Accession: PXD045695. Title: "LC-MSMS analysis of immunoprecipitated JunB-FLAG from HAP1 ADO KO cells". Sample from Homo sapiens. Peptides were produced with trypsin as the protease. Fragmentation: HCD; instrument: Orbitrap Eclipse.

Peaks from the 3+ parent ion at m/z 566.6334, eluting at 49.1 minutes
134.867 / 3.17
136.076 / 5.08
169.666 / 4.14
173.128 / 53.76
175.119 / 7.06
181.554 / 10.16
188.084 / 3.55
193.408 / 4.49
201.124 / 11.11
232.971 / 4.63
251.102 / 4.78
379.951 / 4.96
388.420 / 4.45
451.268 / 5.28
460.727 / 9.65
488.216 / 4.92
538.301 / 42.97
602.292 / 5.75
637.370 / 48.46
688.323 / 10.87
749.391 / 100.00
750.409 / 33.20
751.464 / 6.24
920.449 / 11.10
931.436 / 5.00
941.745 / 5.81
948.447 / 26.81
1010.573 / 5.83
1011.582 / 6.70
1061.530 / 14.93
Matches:
- SISERDPYLVSYLR (almost certain)
Modifications: none | Molecular formula: C76H120N20O24 | Monoisotopic mass: 1696.8784 Da | Error: -0.0 ppm | Matched intensity: 76% | Cleavages seen: 7 of 13 | Protein match: Caspase recruitment domain-containing protein 8 (CARD8, Q9Y2G2) | Position in protein: 520-533 | Protein's organism: Homo sapiens | Precursor neutral mass: 1696.878 Da
Matched peaks:
134.867 / 3.17 n/a
136.076 / 5.08 imm Y
169.666 / 4.14 n/a
173.128 / 53.76 a2
175.119 / 7.06 y1
181.554 / 10.16 n/a
188.084 / 3.55 n/a
193.408 / 4.49 n/a
201.124 / 11.11 b2
232.971 / 4.63 n/a
251.102 / 4.78 internal-SY
379.951 / 4.96 n/a
388.420 / 4.45 n/a
451.268 / 5.28 y3
460.727 / 9.65 n/a
488.216 / 4.92 n/a
538.301 / 42.97 y4
602.292 / 5.75 n/a
637.370 / 48.46 y5
688.323 / 10.87 b6
749.391 / 100.00 y12++
750.409 / 33.20 n/a
751.464 / 6.24 n/a
920.449 / 11.10 a8
931.436 / 5.00 n/a
941.745 / 5.81 n/a
948.447 / 26.81 b8
1010.573 / 5.83 y8
1011.582 / 6.70 y8 isotope
1061.530 / 14.93 b9